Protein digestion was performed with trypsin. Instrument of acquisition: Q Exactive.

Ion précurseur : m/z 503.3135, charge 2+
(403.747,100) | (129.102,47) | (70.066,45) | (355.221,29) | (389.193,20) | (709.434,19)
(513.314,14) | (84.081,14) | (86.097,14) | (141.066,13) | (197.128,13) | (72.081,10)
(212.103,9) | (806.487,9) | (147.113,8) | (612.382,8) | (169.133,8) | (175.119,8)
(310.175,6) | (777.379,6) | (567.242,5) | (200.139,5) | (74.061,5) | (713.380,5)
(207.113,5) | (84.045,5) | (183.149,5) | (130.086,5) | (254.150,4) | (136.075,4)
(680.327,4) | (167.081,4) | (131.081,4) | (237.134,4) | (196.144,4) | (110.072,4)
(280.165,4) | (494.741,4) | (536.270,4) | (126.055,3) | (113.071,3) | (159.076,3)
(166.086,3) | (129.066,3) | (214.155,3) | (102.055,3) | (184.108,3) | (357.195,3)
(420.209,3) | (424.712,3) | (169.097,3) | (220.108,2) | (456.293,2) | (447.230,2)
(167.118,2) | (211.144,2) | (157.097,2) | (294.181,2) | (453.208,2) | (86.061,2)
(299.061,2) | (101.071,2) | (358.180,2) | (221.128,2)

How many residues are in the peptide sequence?
10 residues in total.

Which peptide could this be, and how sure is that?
{"AKPPVGPALR": "99%"}

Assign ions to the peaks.
y1: 175.119
y4: 456.293
y5: 513.314
y6: 612.382
y7: 709.434
y7++: 355.221
y8: 806.487
y8++: 403.747
b2: 200.139
b3-NH3: 280.165
int VG-CO: 129.102
int VG: 157.097
int PA: 169.097
int PV-CO: 169.133
int PV: 197.128
int PVG: 254.150
int PPV: 294.181
imm P: 70.066
imm V: 72.081
imm K-NH3: 84.081
imm L/I: 86.097

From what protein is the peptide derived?
Carboxylesterase type B domain-containing protein (A0A671U713), residues 476 to 485; the same sequence is also encoded elsewhere (other genes: 16).